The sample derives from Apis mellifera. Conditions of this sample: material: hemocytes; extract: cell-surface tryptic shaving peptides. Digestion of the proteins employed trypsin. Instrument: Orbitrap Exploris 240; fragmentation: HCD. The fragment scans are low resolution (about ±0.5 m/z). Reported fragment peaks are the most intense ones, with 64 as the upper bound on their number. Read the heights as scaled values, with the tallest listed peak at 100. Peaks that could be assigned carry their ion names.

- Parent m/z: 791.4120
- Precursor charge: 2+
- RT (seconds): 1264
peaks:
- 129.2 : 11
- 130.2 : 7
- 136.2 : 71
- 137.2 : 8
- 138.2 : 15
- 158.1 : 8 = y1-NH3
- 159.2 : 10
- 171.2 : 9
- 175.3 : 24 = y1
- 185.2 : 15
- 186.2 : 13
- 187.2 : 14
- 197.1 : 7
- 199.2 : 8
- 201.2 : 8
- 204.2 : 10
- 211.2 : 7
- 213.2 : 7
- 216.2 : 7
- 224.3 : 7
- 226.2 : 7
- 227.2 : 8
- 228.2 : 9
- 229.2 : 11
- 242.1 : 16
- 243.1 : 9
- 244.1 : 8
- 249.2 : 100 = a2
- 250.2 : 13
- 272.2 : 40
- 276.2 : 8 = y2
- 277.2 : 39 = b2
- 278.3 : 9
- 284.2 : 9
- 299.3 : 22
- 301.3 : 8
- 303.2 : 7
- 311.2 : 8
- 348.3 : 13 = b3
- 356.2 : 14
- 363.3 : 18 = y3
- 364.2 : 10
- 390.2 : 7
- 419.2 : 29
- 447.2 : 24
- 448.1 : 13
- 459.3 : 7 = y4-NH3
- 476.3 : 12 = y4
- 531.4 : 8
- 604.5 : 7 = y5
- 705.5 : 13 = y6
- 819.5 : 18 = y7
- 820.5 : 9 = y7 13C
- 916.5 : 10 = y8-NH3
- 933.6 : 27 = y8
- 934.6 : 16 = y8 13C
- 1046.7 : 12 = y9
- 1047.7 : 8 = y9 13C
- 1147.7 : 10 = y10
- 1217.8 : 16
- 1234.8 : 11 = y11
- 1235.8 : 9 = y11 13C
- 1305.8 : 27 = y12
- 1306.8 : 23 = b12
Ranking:
1) YIASTLNNTQISTR (99%)
Modifications: none
Chemical formula: C67H112N20O24
Precursor mass error: -4.0 ppm
Intensity explained: 44%
Cleavages seen: 12 of 13
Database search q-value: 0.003
Organism: Apis mellifera
Measured neutral mass: 1580.809 Da
Order not fixed by the main ion series: Y1-I2